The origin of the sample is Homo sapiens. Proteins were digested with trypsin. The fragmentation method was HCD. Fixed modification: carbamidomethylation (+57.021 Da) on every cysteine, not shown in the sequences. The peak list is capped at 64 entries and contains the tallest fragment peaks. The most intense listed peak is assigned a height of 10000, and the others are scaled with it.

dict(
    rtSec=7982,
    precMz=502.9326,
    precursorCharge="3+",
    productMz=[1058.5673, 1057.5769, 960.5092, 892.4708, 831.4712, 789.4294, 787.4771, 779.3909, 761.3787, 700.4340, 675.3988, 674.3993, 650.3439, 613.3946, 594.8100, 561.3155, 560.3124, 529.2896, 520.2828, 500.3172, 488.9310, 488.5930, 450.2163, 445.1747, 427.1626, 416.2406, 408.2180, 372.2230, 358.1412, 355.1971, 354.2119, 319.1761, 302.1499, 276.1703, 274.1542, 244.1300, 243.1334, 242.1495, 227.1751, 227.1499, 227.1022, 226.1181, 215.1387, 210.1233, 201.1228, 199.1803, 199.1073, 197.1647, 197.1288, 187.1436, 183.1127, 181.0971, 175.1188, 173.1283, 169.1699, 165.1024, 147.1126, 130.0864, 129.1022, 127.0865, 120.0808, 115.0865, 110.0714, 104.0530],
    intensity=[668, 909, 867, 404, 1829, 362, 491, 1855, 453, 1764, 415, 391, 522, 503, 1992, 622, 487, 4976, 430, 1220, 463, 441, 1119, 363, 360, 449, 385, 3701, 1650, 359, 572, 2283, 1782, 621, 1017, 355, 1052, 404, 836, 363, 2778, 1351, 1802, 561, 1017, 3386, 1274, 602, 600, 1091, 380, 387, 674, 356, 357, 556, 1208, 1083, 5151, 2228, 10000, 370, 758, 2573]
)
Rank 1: [Carbamyl]-FKMPEMSIKPQK
Match confidence: almost certain, 99%
Chemical formula: C67H111N17O18S2 | Precursor error: +1.7 ppm | Bonds covered: 9 of 11 | Protein's organism: Homo sapiens | Stretches of unproven order: F1-K2, P10-Q11
Fragment matches:
m/z 120.0808: immonium F
m/z 129.1022: y1-H2O
m/z 529.2896: y9^2
m/z 372.2230: y3
m/z 227.1022: internal PE
m/z 104.0530: immonium M
m/z 319.1761: b2
m/z 594.8100: y10^2
m/z 831.4712: y7
m/z 302.1499: b2-NH3
m/z 700.4340: y6
m/z 358.1412: internal MPE
m/z 226.1181: internal PQ
m/z 199.1073: internal PE-CO
m/z 500.3172: y4
m/z 147.1126: y1
m/z 450.2163: b3
m/z 130.0864: y1-NH3
m/z 201.1228: internal SI
m/z 1057.5769: y9
m/z 960.5092: y8
m/z 354.2119: y3-H2O
m/z 650.3439: y11-NH3^2
m/z 613.3946: y5
m/z 416.2406: y7^2
m/z 520.2828: y9-H2O^2
m/z 242.1495: y4-NH3^2
m/z 183.1127: internal SI-H2O
m/z 445.1747: internal PEMS
m/z 355.1971: y3-NH3
m/z 173.1283: internal SI-CO